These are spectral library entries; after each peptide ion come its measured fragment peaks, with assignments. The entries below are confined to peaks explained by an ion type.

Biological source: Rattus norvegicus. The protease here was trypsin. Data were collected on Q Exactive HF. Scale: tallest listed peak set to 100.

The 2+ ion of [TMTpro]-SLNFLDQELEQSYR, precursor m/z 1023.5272
120.081 2 immonium F
136.076 1 immonium Y
158.092 1 y_1-NH3
175.119 6 y_1
305.214 4 whole tag
321.156 1 y_2-NH3
338.182 2 y_2
364.251 2 a_1
392.246 9 b_1
425.214 2 y_3
477.335 2 a_2
505.330 4 b_2
536.244 1 y_4-NH3
553.273 9 y_4
591.379 1 a_3
619.374 8 b_3
682.314 2 y_5
738.446 4 a_4
766.441 10 b_4
795.399 9 y_6
879.524 7 b_5
924.440 3 y_7
994.553 12 b_6
1034.489 2 y_8-H2O
1035.477 6 y_8-NH3
1052.500 37 y_8
1122.610 3 b_7
1149.506 1 y_9-H2O
1167.527 9 y_9
1251.653 7 b_8
1280.610 8 y_10
1364.739 2 b_9
1427.680 7 y_11
1493.783 3 b_10
1524.695 2 y_12-NH3
1541.723 9 y_12
1654.807 7 y_13
2046.044 100 parent
Match probability: 0.99

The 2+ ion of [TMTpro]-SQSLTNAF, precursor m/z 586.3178
120.081 17 immonium F
158.092 13 internal-NA-CO
166.086 20 y_1
186.087 10 internal-NA
197.128 3 internal-LT-H2O
198.087 3 internal-QS-H2O
215.139 3 internal-LT
216.098 14 internal-QS
237.123 9 y_2
287.134 9 internal-TNA
305.214 4 whole tag
334.140 3 y_3-NH3
392.246 13 b_1
492.310 4 a_2
502.294 5 b_2-H2O
520.305 34 b_2
579.342 12 a_3
589.326 54 b_3-H2O
590.305 3 b_3-NH3
607.336 100 b_3
692.425 15 a_4
702.410 9 b_4-H2O
720.420 37 b_4
793.473 4 a_5
803.457 26 b_5-H2O
821.468 35 b_5
907.515 2 a_6
917.500 2 b_6-H2O
918.486 2 b_6-NH3
935.510 12 b_6
1006.548 10 b_7
Match probability: 0.99

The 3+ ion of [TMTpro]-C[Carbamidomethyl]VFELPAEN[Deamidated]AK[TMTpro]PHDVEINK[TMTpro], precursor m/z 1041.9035
305.214 12 whole tag
451.320 17 y_1
465.245 12 b_1
564.313 11 b_2
565.362 11 y_2
678.446 8 y_3
711.381 10 b_3
807.489 9 y_4
840.424 36 b_4
906.557 13 y_5
916.505 9 internal-PAEN[Deamidated]AK[TMTpro]
953.508 39 b_5
1021.586 9 y_6
1121.607 5 b_7
1158.642 6 y_7
1255.696 47 y_8
1365.667 12 b_9
1759.035 15 y_10
1841.010 7 a_11
1869.005 32 b_11
2171.195 26 y_14
2218.146 13 b_14
2284.277 7 y_15
2446.258 9 b_16
2560.376 7 y_17
3123.692 100 parent
Match probability: 0.98